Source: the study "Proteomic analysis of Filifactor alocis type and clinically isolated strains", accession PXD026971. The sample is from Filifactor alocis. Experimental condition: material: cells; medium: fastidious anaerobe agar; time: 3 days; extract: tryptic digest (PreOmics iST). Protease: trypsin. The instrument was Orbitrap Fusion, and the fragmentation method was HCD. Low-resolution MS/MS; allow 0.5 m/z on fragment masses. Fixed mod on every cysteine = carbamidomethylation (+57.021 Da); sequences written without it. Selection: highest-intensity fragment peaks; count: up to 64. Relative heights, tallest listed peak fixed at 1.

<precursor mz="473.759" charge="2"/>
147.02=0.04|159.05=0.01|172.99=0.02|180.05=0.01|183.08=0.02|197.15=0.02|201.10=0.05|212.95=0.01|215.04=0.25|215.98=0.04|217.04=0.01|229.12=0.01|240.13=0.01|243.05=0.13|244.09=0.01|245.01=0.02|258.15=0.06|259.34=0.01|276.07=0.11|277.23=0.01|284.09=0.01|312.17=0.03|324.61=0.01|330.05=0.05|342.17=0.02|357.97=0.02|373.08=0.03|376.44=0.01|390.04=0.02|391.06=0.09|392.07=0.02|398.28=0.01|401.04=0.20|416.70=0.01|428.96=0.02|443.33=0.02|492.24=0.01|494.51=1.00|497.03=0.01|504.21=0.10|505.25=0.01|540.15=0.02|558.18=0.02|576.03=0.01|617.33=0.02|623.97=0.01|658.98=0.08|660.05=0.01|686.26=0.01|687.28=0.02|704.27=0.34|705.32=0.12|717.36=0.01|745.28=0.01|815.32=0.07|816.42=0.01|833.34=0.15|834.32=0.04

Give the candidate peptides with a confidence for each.
IESLIDEK (0.99)

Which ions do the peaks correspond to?
147.02 is y1, 215.04 is a2, 243.05 is b2, 258.15 is y2-H2O, 276.07 is y2, 312.17 is b3-H2O, 330.05 is b3, 373.08 is y3-H2O, 391.06 is y3, 392.07 is y3 M+1, 504.21 is y4, 505.25 is y4 M+1, 617.33 is y5, 704.27 is y6, 705.32 is y6 M+1, 815.32 is y7-H2O, 816.42 is y7-H2O M+1, 833.34 is y7, 834.32 is y7 M+1

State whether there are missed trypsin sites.
No missed sites.

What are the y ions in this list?
y1, y2, y3, y4, y5, y6 and y7.